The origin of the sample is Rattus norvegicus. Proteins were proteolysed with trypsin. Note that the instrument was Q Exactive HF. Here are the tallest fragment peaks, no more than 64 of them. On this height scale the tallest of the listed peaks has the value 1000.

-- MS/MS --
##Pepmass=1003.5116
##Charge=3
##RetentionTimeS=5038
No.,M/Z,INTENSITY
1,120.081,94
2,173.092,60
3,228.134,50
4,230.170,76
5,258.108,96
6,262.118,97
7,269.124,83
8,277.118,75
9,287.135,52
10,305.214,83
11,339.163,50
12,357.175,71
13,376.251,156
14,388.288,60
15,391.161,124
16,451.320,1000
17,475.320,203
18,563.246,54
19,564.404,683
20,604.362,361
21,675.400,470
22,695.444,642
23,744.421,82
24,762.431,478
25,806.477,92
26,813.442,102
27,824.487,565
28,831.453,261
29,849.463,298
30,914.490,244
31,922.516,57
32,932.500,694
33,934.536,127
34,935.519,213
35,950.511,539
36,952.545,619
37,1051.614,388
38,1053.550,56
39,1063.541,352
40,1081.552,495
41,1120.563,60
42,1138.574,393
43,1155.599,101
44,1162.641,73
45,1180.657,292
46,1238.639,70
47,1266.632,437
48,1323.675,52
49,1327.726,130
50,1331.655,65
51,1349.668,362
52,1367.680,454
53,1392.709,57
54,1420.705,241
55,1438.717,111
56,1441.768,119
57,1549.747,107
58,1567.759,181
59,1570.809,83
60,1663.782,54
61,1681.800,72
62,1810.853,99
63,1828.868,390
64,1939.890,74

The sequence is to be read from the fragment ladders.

Precursor m/z = 1003.5116, charge = 3+, neutral mass = 3007.513 Da.

y series, read from the C-terminus, starting from water plus a proton (19.018):
y1 451.320: +432.302 = K(+304.21)
y2 564.404: +113.084 = L/I
y3 695.444: +131.040 = M
y4 824.487: +129.043 = E
y5 952.545: +128.058 = Q
y6 1051.614: +99.069 = V
y7 1180.657: +129.043 = E
y8 1327.726: +147.069 = F
y9 1441.768: +114.042 = N
y10 1570.809: +129.041 = E
MH+ exceeds the last y ion by 1437.71, corresponding to a gap (residues unknown)

b series (read from the N-terminus; start 1.007, a proton):
b1 376.251: +375.244 = A with the terminal +304.21
b2 475.320: +99.069 = V
b3 604.362: +129.042 = E
b4 675.400: +71.038 = A
b5 762.431: +87.031 = S
b6 849.463: +87.032 = S
b7 950.511: +101.048 = T
b8 1081.552: +131.041 = M
b9 1138.574: +57.022 = G
b10 1266.632: +128.058 = Q
b11 1367.680: +101.048 = T
b12 1438.717: +71.037 = A
b13 1567.759: +129.042 = E
b14 1681.800: +114.041 = N
b15 1828.868: +147.068 = F

Spectrum assigned to (tmtpro)-AVEASSTMGQTAENFEVQEMLK(tmtpro) (calc. 3007.513 Da). The steps do not tell L from I, so the letters chosen there are not shown by the ladders.

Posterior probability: 99%
Matched peaks:
immonium F	120.081
internal TA	173.092
internal VQ	228.134
internal QE	258.108
internal NF	262.118
internal GQT-H2O	269.124
internal FE	277.118
internal GQT	287.135
tag ion	305.214
internal EVQ	357.175
b1	376.251
internal ENF	391.161
y1	451.320
b2	475.320
y2	564.404
b3	604.362
b4	675.400
y3	695.444
b5-H2O	744.421
b5	762.431
y4-H2O	806.477
y4	824.487
b6-H2O	831.453
b6	849.463
a7	922.516
b7-H2O	932.500
y5-H2O	934.536
y5-NH3	935.519
b7	950.511
y5	952.545
y6	1051.614
a8	1053.550
b8-H2O	1063.541
b8	1081.552
b9-H2O	1120.563
b9	1138.574
y7-H2O	1162.641
y7	1180.657
a10	1238.639
b10	1266.632
y8	1327.726
b11-H2O	1349.668
b11	1367.680
b12-H2O	1420.705
b12	1438.717
y9	1441.768
b13-H2O	1549.747
b13	1567.759
y10	1570.809
b14-H2O	1663.782
b14	1681.800
b15-H2O	1810.853
b15	1828.868
b16-H2O	1939.890